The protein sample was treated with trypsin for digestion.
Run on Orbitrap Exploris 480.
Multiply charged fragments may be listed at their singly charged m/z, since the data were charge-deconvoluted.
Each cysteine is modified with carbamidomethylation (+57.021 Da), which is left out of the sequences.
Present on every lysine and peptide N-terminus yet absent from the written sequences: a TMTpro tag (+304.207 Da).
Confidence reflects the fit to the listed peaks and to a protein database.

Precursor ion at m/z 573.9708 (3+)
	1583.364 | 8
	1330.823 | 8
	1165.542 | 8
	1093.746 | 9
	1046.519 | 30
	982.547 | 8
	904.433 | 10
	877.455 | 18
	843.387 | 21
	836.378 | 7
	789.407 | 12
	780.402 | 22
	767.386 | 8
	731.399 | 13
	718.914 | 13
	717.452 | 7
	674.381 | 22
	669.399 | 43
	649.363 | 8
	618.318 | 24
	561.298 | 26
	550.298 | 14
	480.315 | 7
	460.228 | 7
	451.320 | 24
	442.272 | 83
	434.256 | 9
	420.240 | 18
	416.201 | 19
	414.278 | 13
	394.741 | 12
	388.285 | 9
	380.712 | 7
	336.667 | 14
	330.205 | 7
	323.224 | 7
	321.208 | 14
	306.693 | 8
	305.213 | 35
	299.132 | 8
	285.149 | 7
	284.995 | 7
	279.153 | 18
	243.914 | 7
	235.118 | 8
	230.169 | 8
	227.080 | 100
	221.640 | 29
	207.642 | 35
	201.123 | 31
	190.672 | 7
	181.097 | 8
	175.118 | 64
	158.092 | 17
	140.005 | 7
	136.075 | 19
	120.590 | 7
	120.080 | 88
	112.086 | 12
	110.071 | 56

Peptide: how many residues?
Peptide length = 13 residues.

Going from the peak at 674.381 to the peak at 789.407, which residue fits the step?
The residue matching the gap of 115.026 is aspartate (D), residue mass 115.027.

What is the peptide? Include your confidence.
* HIGGFDDLSALDR - almost certain, 99%

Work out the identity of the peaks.
110.071 immonium H, 112.086 immonium R-NH3, 120.080 immonium F, 158.092 y1-NH3, 175.118 y1, 201.123 internal LS, 221.640 b1^2, 305.213 intact tag, 306.693 b3^2, 414.278 a1, 442.272 b1, 561.298 y5, 669.399 b4, 674.381 y6, 789.407 y7, 904.433 y8, 1046.519 b7, 1165.542 y11

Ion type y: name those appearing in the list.
y1, y5, y6, y7, y8 and y11.

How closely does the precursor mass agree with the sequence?
Using the theoretical m/z of 573.9710, one obtains an error of -0.4 ppm.